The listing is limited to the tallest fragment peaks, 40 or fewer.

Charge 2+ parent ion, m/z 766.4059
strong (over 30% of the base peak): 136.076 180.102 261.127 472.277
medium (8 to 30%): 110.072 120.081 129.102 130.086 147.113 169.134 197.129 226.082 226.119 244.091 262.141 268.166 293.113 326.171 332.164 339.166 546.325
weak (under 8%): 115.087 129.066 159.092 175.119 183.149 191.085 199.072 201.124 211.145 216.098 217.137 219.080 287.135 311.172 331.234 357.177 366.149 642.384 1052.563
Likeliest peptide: ENLYEQLGLPLDK [very high]
Mods: none
Formula: C69H110N16O23
Mass error: +2.8 ppm
Neutral mass: 1530.797 Da
Order not shown by the fragments: E1-N2, Y4-L7, G8-L9, P10-L11
Annotation: 129.102 y1-H2O | 130.086 y1-NH3 | 136.076 imm Y | 147.113 y1 | 216.098 a2 | 226.082 b2-H2O | 244.091 b2 | 262.141 y2 | 268.166 int. GLP | 326.171 int. PLD | 339.166 b3-H2O | 357.177 b3 | 472.277 y4 | 642.384 y6

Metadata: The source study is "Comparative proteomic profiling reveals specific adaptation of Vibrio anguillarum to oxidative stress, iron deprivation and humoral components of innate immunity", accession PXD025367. The sample was sourced from Vibrio anguillarum. Digested with trypsin. Run on Q Exactive, fragmented with HCD.